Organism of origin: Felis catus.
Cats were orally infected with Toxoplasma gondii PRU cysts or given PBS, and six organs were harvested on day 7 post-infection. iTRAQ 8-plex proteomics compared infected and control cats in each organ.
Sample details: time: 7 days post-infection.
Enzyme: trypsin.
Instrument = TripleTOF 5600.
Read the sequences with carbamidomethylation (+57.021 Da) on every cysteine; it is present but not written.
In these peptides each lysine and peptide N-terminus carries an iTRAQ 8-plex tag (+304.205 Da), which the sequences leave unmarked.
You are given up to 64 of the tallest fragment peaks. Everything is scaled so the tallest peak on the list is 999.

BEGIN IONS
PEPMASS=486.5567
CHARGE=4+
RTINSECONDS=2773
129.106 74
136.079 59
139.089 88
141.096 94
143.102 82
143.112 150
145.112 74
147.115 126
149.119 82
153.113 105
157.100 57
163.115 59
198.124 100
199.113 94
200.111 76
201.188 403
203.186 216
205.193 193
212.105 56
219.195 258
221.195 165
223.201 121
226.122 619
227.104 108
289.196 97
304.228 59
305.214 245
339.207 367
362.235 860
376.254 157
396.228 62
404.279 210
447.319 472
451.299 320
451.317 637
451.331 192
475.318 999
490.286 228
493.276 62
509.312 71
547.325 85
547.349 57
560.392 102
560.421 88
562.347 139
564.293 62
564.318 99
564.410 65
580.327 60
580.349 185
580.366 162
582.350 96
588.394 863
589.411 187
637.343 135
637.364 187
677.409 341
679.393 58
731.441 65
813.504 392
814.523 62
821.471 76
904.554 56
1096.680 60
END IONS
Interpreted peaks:
y1 +K	451.317
y2 +E	580.366
y3 +P	677.409
y3^2	339.207
y6 +GVA	904.554
y7^2 +L	509.312
b1 +G	362.235
b2 +L	475.318
b3 +L	588.394
b5 +PQ	813.504
y2-H2O	562.347
a2	447.319
cleaved tag	305.214
Call: GLLPQLLGVAPEK
Assignment confidence: 50%
Also possible: GLIPQLIGVAPEK 50%
Observed mass: 1942.198 Da